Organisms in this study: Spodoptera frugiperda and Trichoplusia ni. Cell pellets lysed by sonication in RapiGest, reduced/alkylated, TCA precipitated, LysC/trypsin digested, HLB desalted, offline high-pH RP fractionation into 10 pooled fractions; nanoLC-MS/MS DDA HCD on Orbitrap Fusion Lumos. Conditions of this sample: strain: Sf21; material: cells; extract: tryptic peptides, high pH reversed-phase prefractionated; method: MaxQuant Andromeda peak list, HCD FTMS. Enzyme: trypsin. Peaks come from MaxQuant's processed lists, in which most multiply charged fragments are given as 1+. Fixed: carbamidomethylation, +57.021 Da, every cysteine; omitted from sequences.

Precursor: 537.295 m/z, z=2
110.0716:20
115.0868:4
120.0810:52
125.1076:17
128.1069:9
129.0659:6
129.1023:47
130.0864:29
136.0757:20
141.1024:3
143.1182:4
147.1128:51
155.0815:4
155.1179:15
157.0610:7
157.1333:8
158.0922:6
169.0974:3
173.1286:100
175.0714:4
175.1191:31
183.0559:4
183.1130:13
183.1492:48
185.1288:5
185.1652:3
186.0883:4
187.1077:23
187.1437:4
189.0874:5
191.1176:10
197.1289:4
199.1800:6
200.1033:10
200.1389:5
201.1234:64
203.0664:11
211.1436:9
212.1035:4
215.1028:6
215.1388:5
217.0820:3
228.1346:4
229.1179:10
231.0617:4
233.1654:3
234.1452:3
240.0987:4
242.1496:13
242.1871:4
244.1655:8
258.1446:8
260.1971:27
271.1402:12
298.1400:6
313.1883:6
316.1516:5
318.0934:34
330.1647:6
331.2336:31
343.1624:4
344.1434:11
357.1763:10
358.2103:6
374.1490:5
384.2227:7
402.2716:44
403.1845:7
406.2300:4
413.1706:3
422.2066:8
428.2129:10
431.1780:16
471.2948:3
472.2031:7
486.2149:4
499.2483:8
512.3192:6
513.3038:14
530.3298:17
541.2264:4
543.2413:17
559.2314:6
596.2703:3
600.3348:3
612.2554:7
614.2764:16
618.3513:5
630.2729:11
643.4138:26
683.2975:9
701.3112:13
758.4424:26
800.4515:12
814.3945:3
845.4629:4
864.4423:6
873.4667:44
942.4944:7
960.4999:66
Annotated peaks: 147.1128 y1 +K, 260.1971 y2 +L, 331.2336 y3 +A, 402.2716 y4 +A, 530.3298 y5 +Q, 643.4138 y6 +L, 758.4424 y7 +D, 873.4667 y8 +D, 960.4999 y9 +S, 201.1234 b2 +LS, 316.1516 b3 +D, 431.1780 b4 +D, 814.3945 b8, 129.1023 y1-H2O, 130.0864 y1-NH3, 242.1871 y2-H2O, 513.3038 y5-NH3, 942.4944 y9-H2O, 183.1130 b2-H2O, 298.1400 b3-H2O, 413.1706 b4-H2O, 173.1286 a2, 403.1845 a4, 157.1333 internal AL-CO, 175.0714 internal SD-CO, 185.1288 internal AL, 200.1033 internal QA, 203.0664 internal SD, 229.1179 internal DL, 231.0617 internal DD, 242.1496 internal LQ, 271.1402 internal QAA, 313.1883 internal LQA, 318.0934 internal SDD, 344.1434 internal DDL, 357.1763 internal DLQ, 384.2227 internal LQAA, 428.2129 internal DLQA, 472.2031 internal DDLQ
Ranking:
1. LSDDLQAALK	confident, 99%
PTMs: none
Chemical formula: C46H80N12O17
Calculated monoisotopic mass: 1072.5764 Da
Intensity explained: 60%
Bond coverage: 9 of 9
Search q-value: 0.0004